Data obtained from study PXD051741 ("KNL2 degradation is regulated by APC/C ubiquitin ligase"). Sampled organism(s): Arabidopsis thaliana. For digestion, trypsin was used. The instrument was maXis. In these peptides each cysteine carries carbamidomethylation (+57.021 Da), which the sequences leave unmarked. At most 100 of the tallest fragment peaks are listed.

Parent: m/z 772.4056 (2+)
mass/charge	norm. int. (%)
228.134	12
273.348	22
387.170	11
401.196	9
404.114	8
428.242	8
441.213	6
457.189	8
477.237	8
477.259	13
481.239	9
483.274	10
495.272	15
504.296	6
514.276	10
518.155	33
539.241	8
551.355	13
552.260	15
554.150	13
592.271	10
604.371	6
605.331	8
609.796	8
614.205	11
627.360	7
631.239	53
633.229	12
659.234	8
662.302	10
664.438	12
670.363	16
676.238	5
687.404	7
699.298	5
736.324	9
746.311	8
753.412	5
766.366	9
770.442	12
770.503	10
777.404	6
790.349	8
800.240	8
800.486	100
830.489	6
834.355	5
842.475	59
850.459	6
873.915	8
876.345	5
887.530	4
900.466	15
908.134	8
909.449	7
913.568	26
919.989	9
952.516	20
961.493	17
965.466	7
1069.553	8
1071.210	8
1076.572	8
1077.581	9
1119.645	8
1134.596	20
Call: (+42.01)-DMDNLIPVAISSVK (confidence 40%)
Precursor neutral mass: 1542.797 Da
Peaks accounted for:
y8: 800.486
b5: 631.239
b4: 518.155
y9: 913.568
b5-17: 614.205
b3: 404.114
y6: 604.371